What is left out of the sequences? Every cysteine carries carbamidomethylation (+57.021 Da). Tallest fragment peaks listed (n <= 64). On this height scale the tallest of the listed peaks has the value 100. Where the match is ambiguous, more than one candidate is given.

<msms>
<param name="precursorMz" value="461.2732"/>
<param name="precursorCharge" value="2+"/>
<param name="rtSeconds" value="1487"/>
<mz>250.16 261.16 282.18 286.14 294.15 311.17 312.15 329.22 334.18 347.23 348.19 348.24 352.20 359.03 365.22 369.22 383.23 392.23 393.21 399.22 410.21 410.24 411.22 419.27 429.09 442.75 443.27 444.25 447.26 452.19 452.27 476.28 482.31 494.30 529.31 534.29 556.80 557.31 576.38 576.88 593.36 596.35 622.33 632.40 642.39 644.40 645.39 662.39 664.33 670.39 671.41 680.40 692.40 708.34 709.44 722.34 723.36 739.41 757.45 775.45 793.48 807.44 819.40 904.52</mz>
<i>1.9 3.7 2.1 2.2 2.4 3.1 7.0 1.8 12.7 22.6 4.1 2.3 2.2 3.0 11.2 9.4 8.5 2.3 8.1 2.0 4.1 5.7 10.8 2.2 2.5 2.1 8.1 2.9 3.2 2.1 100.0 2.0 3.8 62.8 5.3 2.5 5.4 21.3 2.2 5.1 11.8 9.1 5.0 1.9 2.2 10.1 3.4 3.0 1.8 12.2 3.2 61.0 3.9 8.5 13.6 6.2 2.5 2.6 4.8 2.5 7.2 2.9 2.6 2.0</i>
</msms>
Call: QLSVFLSK
Est. probability: 0.99
Modifications: none
Monoisotopic mass: 920.5331 Da
Mass error: -1.4 ppm
Matched intensity: 65%
Backbone bonds with an ion: 5 of 7
Source protein: Polyketide synthase type I (MXAN_4300, Q1D4E8)
Neutral mass: 920.532 Da
Stretches of unproven order: L6-K8
Ions assigned: internal-FL (261.16) | b3-H2O (311.17) | b3-NH3 (312.15) | y3-H2O (329.22) | internal-SVF (334.18) | y3 (347.23) | internal-FLS (348.19) | b4-H2O (410.24) | b4-NH3 (411.22) | internal-LSVF (447.26) | p-H2O(2+) (452.27) | y4-H2O (476.28) | y4 (494.30) | b5-H2O (557.31) | y5 (593.36) | y6-H2O (662.39) | b6-H2O (670.39) | y6 (680.40) | y7 (793.48)

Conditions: Sample source (organism): Myxococcus xanthus DK 1622. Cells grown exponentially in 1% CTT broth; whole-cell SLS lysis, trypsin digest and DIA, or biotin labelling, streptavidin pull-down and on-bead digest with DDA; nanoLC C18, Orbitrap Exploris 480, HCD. Sample conditions: strain: DK1622 background; material: cells. enzyme=trypsin. Fragmentation by HCD; spectra measured on Orbitrap Exploris 480.